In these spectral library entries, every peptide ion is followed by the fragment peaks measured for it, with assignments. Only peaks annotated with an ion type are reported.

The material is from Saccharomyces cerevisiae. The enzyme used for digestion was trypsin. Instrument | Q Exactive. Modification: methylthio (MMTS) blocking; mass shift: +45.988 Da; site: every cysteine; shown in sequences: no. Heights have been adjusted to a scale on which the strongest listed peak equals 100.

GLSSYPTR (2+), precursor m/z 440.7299
86.097=100 [Imm-L/I] | 70.066=11 [Imm-P] | 143.118=8 [a2+]
710.344=3 [y6+] | 412.219=3 [y7++] | 373.218=2 [y3+]
171.113=2 [b2+] | 136.075=2 [Imm-Y] | 175.119=2 [y1+]
623.312=1 [y5+] | 536.281=1 [y4+]
Conf.: 0.99